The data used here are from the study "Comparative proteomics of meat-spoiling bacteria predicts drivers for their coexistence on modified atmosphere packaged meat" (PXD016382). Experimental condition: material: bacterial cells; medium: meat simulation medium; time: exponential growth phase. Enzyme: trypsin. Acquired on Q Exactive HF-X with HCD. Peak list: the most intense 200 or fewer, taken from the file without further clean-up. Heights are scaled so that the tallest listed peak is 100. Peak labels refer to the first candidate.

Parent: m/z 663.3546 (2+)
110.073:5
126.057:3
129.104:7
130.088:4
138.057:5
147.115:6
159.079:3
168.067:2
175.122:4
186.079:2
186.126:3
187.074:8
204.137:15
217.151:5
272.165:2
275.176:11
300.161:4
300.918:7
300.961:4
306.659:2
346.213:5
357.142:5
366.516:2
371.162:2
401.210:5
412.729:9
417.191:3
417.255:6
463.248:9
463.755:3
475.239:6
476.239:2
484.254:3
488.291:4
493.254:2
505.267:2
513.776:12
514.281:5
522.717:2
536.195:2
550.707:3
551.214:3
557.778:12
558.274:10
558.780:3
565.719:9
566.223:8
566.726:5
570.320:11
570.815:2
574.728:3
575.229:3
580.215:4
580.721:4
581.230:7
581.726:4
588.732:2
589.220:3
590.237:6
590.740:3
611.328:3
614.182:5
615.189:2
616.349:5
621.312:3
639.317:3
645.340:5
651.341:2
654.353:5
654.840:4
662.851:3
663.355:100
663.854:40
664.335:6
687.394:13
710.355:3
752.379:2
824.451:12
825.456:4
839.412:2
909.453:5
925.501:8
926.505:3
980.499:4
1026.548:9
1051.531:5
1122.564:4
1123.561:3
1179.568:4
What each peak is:
110.073  Imm-H
129.104  y1-H2O
130.088  y1-NH3
147.115  y1
159.079  a2
186.126  y2-H2O
187.074  b2
204.137  y2
272.165  a3
275.176  y3
300.161  b3
346.213  y4
401.210  b4
412.729  y9^2
417.255  y5
463.248  y10^2
484.254  b5-H2O
488.291  y6
505.267  y11-NH3^2
513.776  y11^2
514.281  y11^2+i
570.320  y12^2
616.349  y7
621.312  b6-H2O
639.317  b6
654.353  precursor-H2O^2
654.840  precursor-NH3^2
663.355  precursor^2
663.854  precursor^2+i
687.394  y8
710.355  b7
824.451  y9
825.456  y9+i
909.453  b9
925.501  y10
926.505  y10+i
980.499  b10
1026.548  y11
1051.531  b11
1122.564  b12
1123.561  b12+i
Shortlist:
- GEITTHAQAAAAGK: 99%
Elemental formula: C55H92N18O20
Calculated mass: 1324.6735 Da
Matched intensity: 66%
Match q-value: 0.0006
From protein: Dihydrolipoamide acetyltransferase component of pyruvate dehydrogenase complex (RAK27_16750, A0AAW9K7Y3)
Taxon: Carnobacterium maltaromaticum
Peptide ends: one end was not made by the enzyme
Stretches of unproven order: G1-E2